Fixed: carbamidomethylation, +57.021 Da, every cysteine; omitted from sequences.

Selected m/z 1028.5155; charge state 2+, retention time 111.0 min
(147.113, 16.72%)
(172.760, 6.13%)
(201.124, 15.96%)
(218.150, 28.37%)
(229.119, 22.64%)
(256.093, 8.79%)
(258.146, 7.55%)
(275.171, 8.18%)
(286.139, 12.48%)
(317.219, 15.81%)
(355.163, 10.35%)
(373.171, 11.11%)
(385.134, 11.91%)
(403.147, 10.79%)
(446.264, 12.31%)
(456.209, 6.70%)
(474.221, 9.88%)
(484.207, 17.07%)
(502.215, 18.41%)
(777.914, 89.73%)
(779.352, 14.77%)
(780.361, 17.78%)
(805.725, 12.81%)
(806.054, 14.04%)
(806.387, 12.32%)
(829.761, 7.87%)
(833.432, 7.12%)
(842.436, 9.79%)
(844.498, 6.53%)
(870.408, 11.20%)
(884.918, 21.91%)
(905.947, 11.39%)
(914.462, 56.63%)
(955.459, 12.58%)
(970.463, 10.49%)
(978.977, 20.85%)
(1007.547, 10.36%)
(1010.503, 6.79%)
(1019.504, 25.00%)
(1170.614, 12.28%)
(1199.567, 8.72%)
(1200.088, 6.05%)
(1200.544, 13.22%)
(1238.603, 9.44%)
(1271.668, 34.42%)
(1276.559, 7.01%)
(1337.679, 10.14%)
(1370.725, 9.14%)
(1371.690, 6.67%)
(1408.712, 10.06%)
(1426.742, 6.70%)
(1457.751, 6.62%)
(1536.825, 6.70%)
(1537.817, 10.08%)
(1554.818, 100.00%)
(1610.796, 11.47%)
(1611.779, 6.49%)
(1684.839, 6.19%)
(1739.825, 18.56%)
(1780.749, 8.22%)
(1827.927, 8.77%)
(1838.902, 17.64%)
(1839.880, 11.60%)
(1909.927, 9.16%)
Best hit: VEGSEPSVTYYRLEEVAK
Match confidence: confident
Elemental formula: C91H142N22O32
Precursor mass error: +0.2 ppm
Cleavages seen: 15 of 17
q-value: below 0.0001
Source protein: Cytochrome b5 type B (Cyb5b, Q9CQX2)
Position in protein: 13-30
Measured neutral mass: 2055.016 Da
Order not fixed by the main ion series: R12-E14
Peaks accounted for: y1 = 147.113, a2 = 201.124, y2 = 218.150, b2 = 229.119, a3 = 258.146, b3 = 286.139, y3 = 317.219, b4-H2O = 355.163, b4 = 373.171, internal EGSE = 403.147, y4 = 446.264, a5 = 474.221, b5-H2O = 484.207, b5 = 502.215, y13++ = 777.914, y14-H2O++ = 833.432, y14++ = 842.436, y7 = 844.498, b15++ = 870.408, y16-NH3++ = 905.947, y16++ = 914.462, b17++ = 955.459, y17-NH3++ = 970.463, y17++ = 978.977, y8 = 1007.547, parent-H2O++ = 1019.504, y9 = 1170.614, y10 = 1271.668, y11 = 1370.725, y12 = 1457.751, y13-H2O = 1536.825, y13-NH3 = 1537.817, y13 = 1554.818, b14 = 1610.796, b15 = 1739.825, y16 = 1827.927, b16 = 1838.902, b17 = 1909.927

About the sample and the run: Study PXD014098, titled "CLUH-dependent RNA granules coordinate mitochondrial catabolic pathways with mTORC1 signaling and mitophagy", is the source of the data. Species sampled: Mus musculus. Sample conditions: material: primary hepatocytes; genotype: liver-specific Cluh knockout. For digestion, trypsin was used. Tandem mass spectra were obtained on Q Exactive by means of HCD fragmentation.